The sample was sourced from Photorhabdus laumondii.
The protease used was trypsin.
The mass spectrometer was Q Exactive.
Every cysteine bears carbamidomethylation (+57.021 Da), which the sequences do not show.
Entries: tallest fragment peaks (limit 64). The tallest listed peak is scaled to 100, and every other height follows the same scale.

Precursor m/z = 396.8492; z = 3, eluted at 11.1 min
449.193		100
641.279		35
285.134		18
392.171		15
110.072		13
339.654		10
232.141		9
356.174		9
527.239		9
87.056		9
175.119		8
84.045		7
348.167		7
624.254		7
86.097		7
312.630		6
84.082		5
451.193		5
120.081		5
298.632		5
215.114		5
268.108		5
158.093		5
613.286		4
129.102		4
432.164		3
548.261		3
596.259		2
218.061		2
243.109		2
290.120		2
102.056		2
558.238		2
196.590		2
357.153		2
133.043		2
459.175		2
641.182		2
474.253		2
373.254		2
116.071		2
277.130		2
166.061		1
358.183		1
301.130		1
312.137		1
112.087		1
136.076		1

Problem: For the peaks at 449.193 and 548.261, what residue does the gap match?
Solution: The residue matching the gap of 99.068 is valine (V), residue mass 99.068.

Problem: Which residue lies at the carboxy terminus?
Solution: Arginine, written R.

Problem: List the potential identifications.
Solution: FHAGNNVGCGR
Probability correct: 99%
Other contenders: n/a

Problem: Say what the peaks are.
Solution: y(4) at 449.193; b(6) at 641.279; b(2) at 285.134; y(3) at 392.171; imm. H at 110.072; y(2) at 232.141; b(3) at 356.174; b(5) at 527.239; imm. N at 87.056; y(1) at 175.119; b(6)-NH3 at 624.254; b(6)-NH3++ at 312.630; imm. F at 120.081; y(2)-NH3 at 215.114; y(1)-NH3 at 158.093; a(6) at 613.286; y(4)-NH3 at 432.164; y(5) at 548.261; GC internal at 218.061; AGN internal at 243.109; y(3)++ at 196.590; AGNN internal at 357.153; imm. C(cam) at 133.043; b(6)-H2O++ at 312.137; imm. R-NH3 at 112.087

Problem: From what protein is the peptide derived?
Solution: Large ribosomal subunit protein bL27 (rpmA, Q7MYX5), residues 45 to 55.

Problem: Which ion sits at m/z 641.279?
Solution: m/z 641.279 is b(6): the first 6 residues (FHAGNN), charge 1+.

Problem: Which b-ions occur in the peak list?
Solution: b2, b3, b5 and b6.

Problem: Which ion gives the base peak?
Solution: Ion y(4) is the peak at m/z 449.193: the last 4 residues (GCGR), charge 1+.